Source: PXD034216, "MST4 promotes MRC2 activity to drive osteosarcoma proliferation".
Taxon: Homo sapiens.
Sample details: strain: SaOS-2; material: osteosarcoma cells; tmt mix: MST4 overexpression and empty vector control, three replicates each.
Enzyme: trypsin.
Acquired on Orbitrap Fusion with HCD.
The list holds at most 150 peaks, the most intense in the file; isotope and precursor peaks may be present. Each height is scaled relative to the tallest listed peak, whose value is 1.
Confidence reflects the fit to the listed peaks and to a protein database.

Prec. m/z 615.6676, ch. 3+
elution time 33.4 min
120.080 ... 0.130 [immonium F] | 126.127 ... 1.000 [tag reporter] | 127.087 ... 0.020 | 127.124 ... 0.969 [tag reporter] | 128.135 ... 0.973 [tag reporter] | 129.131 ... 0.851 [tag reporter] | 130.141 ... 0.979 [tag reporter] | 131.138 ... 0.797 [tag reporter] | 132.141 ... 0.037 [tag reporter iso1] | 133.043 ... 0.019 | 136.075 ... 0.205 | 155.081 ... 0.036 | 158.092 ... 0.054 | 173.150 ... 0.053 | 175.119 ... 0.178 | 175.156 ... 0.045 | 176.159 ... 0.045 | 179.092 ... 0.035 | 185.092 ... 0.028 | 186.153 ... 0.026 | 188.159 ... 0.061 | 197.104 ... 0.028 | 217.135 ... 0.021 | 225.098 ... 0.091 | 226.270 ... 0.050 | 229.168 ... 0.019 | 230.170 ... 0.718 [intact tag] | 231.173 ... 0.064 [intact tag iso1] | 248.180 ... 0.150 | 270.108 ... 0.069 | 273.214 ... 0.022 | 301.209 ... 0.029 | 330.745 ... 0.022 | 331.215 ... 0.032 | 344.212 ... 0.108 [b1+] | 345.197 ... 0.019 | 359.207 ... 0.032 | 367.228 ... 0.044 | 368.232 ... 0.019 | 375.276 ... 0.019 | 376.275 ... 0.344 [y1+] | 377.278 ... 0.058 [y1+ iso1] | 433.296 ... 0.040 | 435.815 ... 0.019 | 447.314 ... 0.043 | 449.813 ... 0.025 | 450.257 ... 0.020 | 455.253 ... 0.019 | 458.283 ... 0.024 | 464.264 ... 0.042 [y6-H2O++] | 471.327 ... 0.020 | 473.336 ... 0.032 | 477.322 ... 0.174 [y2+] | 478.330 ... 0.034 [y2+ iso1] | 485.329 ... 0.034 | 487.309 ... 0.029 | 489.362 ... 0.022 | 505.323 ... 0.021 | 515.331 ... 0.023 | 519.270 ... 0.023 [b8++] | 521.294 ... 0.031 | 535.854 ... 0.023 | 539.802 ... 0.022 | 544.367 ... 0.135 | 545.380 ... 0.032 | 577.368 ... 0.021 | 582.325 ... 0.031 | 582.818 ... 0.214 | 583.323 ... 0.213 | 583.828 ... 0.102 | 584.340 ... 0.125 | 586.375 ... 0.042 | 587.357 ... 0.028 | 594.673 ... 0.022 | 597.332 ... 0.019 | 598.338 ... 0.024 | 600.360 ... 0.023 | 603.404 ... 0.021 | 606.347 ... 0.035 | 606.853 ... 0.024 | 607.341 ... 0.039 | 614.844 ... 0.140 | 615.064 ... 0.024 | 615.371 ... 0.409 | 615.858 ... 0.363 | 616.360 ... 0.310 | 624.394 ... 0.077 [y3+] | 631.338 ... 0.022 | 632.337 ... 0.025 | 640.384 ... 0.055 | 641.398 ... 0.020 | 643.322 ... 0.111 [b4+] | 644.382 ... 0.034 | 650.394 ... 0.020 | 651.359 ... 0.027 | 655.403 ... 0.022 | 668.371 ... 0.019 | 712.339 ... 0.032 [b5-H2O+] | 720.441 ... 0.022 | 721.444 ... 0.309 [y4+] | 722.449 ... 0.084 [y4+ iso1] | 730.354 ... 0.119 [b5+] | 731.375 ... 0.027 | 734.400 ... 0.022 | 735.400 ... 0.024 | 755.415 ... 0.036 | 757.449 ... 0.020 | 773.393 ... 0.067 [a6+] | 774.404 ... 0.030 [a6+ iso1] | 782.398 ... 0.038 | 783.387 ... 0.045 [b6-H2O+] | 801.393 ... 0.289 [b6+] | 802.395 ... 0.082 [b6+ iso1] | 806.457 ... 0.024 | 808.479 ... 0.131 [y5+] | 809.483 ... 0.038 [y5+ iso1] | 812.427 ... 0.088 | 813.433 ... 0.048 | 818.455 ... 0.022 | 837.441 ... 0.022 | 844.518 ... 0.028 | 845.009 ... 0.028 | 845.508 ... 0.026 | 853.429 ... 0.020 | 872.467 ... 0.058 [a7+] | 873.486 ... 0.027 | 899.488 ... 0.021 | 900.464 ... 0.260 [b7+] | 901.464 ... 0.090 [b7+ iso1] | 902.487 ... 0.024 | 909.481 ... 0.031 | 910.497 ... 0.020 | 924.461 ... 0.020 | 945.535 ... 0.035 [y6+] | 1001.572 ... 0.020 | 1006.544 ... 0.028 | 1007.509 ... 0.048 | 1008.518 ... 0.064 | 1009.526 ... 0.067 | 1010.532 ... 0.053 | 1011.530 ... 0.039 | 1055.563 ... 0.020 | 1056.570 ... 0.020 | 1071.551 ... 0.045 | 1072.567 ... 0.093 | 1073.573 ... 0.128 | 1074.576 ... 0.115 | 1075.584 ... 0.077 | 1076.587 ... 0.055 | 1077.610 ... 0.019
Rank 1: [TMT6plex]-NPSDSAVHSPFTK[TMT6plex], 99%
Elemental formula: C76[13C]8H131N19[15N]2O25 | Theoretical neutral mass: 1843.9834 Da | Precursor error: -1.3 ppm | Taxon: Homo sapiens | Neutral mass: 1843.981 Da | Residues the ladder does not order: P2-D4